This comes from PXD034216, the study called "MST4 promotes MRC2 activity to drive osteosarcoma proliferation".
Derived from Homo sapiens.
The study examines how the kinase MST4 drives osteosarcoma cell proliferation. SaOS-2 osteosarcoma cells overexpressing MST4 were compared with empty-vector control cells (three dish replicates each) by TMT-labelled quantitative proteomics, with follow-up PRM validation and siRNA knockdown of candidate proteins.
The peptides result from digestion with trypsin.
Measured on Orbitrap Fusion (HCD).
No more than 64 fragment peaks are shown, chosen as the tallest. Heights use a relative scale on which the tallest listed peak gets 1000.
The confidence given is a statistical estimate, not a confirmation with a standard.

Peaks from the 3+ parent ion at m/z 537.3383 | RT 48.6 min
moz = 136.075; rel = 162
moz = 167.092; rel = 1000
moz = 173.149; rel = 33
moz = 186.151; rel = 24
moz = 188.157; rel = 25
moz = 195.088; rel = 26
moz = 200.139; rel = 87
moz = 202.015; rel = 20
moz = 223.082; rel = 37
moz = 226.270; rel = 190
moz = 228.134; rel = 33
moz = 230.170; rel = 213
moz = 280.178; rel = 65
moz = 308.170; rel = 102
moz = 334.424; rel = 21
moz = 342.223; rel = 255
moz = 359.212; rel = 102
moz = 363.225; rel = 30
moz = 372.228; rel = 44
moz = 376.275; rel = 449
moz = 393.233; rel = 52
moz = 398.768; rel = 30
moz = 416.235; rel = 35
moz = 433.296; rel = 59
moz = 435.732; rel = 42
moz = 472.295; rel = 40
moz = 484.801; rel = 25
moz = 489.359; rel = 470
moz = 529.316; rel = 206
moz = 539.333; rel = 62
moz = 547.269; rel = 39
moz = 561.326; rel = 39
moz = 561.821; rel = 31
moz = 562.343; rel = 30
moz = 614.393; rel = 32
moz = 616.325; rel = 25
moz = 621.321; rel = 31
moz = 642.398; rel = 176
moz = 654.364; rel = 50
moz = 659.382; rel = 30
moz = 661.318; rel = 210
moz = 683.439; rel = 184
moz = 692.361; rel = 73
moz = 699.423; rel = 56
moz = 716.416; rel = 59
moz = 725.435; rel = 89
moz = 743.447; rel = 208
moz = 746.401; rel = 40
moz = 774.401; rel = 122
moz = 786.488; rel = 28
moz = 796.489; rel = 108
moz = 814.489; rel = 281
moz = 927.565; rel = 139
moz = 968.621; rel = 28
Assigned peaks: 376.275 (y1), 489.359 (y2), 683.439 (y3), 342.223 (y3^2), 398.768 (y4^2), 484.801 (y6^2), 359.212 (b1), 472.295 (b2), 529.316 (b3), 642.398 (b4), 743.447 (b5), 814.489 (b6), 927.565 (b7), 561.326 (b8^2), 725.435 (b5-18), 786.488 (a6), 280.178 (int(LH[+57.0215]-28)), 308.170 (int(LH[+57.0215])), 230.170 (whole tag)
Suggested sequence: [+229.1629]-ELGITALH[+57.0215]IK[+229.1629]
Probability: 0.90
Alternatives: n/a
Chemical formula: C68[13C]8H130N16[15N]2O19 | Calculated monoisotopic mass: 1608.9969 Da | Error: -2.4 ppm | Backbone bonds with an ion: 9 of 9 | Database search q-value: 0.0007 | Protein: Small ribosomal subunit protein uS11 (RPS14, P62263) | Stretches of unproven order: none